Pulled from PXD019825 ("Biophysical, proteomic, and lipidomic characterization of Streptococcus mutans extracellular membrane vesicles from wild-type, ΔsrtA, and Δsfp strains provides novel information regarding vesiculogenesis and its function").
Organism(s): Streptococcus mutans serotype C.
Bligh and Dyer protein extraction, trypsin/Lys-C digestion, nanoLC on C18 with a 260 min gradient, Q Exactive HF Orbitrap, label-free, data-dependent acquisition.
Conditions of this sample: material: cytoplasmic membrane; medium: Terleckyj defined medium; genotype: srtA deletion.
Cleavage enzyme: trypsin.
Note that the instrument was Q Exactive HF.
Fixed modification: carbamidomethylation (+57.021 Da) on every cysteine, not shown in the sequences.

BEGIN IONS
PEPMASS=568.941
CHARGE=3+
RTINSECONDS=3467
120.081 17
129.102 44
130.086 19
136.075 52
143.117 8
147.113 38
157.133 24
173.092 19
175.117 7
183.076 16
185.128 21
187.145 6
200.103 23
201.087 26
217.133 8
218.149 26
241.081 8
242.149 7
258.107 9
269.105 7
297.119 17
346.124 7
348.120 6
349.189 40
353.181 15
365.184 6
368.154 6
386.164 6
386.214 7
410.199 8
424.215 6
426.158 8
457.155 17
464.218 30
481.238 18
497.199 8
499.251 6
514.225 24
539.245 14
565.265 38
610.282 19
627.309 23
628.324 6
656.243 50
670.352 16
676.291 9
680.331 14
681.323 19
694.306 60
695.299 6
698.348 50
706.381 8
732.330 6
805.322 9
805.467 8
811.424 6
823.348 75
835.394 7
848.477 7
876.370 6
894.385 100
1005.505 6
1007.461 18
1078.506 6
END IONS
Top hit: AQEQGLALAEETDMAK
Estimated probability: 99%
Modified residues: none
Calculated monoisotopic mass: 1703.8036 Da
Intensity explained: 71%
Backbone bonds with an ion: 12 of 15
Source protein: Malolactic enzyme (IGS65_008360, A0AAX1K1Q5)
Position in protein: 514-529
Organism: Streptococcus mutans
Precursor neutral mass: 1703.801 Da
Marked peaks: 147.113 [y(1)+], 218.149 [y(2)+], 349.189 [y(3)+], 464.218 [y(4)+], 565.265 [y(5)+], 694.306 [y(6)+], 823.348 [y(7)+], 894.385 [y(8)+], 1007.461 [y(9)+], 1078.506 [y(10)+], 200.103 [b(2)+], 514.225 [b(5)+], 627.309 [b(6)+], 698.348 [b(7)+], 811.424 [b(8)+], 129.102 [y(1)-H2O+], 130.086 [y(1)-NH3+], 676.291 [y(6)-H2O+], 876.370 [y(8)-H2O+], 183.076 [b(2)-NH3+], 497.199 [b(5)-NH3+], 610.282 [b(6)-NH3+], 680.331 [b(7)-H2O+], 681.323 [b(7)-NH3+], 670.352 [a(7)+], 157.133 [LA-CO internal], 173.092 [AE-CO internal], 185.128 [LA internal], 201.087 [AE internal], 242.149 [GLA internal], 258.107 [QE internal], 346.124 [ETD internal], 348.120 [TDM internal], 368.154 [QEQ-H2O internal], 386.164 [QEQ internal]